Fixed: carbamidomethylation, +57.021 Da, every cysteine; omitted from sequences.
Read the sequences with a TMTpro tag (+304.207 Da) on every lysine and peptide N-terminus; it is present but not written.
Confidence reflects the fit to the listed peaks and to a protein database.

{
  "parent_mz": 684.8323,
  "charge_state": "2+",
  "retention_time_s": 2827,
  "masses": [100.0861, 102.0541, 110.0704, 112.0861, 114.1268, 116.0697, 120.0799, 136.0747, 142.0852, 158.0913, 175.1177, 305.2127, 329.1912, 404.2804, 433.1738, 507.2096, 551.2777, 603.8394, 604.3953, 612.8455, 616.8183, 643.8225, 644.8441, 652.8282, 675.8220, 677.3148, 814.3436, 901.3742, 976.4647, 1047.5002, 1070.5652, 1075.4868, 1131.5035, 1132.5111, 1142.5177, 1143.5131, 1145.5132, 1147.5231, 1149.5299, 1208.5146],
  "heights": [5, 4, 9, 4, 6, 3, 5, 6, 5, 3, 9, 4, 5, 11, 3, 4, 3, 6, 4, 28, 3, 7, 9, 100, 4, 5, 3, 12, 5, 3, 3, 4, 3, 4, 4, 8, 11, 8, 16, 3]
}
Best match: VSIY[Phospho]EAM[Oxidation]R
Reliability: very likely
Mods: phosphorylation on Y4 and oxidation on M7 | Elemental formula: C50[13C]7H95N12[15N]2O20PS | Theoretical neutral mass: 1367.6481 Da | Error: +1.4 ppm | Matched intensity: 52% | Bonds covered: 5 of 7 | Taxon: Homo sapiens
Peak identities:
mz,ion
102.0541,imm. E
112.0861,imm. R-17
136.0747,imm. Y
158.0913,y1-17
175.1177,y1
305.2127,tag ion
329.1912,y3-64
404.2804,b1
604.3953,b3
652.8282,precursor-64^2
675.8220,precursor-18^2
814.3436,y6-64
901.3742,y7-64
976.4647,b5
1047.5002,b6

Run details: The sample was taken from Homo sapiens. Recorded for this sample: material: pancreatic cancer cells. Protease: trypsin. Mass spectrometer Orbitrap Exploris 480, fragmentation HCD.